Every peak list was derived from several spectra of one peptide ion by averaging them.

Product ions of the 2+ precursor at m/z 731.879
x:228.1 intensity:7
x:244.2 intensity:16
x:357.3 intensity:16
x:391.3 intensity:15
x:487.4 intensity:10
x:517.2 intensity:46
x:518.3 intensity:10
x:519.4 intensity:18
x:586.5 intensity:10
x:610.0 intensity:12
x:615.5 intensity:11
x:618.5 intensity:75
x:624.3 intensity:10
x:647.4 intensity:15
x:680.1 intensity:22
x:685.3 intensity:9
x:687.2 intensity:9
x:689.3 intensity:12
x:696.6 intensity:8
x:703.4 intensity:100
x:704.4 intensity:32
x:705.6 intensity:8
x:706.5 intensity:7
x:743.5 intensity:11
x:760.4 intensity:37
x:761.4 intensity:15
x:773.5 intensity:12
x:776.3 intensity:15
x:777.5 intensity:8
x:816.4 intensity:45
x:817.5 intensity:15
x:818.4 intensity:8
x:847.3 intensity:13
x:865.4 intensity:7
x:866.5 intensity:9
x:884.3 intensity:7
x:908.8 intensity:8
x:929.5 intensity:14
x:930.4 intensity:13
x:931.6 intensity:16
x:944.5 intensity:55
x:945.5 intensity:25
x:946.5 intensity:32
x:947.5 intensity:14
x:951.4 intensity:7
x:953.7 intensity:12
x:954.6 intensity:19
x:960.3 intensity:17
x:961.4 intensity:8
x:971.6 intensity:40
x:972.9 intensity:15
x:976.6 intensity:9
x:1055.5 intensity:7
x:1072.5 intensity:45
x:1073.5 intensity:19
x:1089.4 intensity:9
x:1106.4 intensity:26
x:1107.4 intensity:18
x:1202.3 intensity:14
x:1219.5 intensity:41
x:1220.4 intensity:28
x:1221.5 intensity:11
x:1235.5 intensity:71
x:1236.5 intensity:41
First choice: NIYQQLWC[Carbamidomethyl]LPK, 99%
Chemical formula: C68H103N17O17S
Calculated mass: 1461.7439 Da
Intensity explained: 70%
Backbone bonds with an ion: 8 of 10
Protein match: Bifunctional glutathionylspermidine synthetase/amidase (gss, P0AES0)
Protein positions: 565-575
Species: Escherichia coli
Order not shown by the fragments: N1-I2, P10-K11
Fragment ions:
  228.1 b2
  244.2 y2
  357.3 y3
  391.3 b3
  517.2 y4
  518.3 y4 isotope
  519.4 b4
  618.5 y9^2
  647.4 b5
  703.4 y5
  704.4 y5 isotope
  743.5 b6-NH3
  760.4 b6
  761.4 b6 isotope
  816.4 y6
  817.5 y6 isotope
  929.5 b7-NH3
  944.5 y7
  945.5 y7 isotope
  946.5 b7
  947.5 b7 isotope
  1055.5 y8-NH3
  1072.5 y8
  1073.5 y8 isotope
  1089.4 b8-NH3
  1106.4 b8
  1107.4 b8 isotope
  1219.5 b9
  1220.4 b9 isotope
  1235.5 y9
  1236.5 y9 isotope

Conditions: Derived from Escherichia coli. Fragmentation method: CID. Fragment m/z values are accurate only to about 0.5.